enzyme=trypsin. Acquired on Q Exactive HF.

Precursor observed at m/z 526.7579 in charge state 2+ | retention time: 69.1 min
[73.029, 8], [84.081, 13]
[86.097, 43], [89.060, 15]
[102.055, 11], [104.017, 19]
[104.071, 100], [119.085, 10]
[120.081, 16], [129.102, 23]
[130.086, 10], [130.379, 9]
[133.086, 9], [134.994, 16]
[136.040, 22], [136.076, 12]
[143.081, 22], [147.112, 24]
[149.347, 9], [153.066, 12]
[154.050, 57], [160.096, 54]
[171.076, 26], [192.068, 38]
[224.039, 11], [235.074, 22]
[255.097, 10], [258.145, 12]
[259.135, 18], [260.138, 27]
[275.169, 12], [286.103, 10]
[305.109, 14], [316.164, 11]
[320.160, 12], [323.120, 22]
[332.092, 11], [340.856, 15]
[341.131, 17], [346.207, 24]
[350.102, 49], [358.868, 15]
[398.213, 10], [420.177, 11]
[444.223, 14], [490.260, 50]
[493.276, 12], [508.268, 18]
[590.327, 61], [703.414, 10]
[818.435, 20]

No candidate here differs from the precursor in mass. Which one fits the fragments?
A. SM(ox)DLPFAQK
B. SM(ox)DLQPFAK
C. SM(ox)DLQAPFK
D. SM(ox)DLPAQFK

Result: A, SM(ox)DLPFAQK. Matching b and y ions: 9 for A, 6 for B, 6 for C and 7 for D.

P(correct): 99%
Fragment assignments: 84.081 -> imm K-17 | 86.097 -> imm L/I | 120.081 -> imm F | 129.102 -> y1-18 | 130.086 -> y1-17 | 147.112 -> y1 | 171.076 -> b2-64 | 235.074 -> b2 | 258.145 -> y2-17 | 275.169 -> y2 | 286.103 -> b3-64 | 316.164 -> int(PFA) | 332.092 -> b3-18 | 346.207 -> y3 | 350.102 -> b3 | 444.223 -> int(PFAQ) | 493.276 -> y4 | 590.327 -> y5 | 703.414 -> y6 | 818.435 -> y7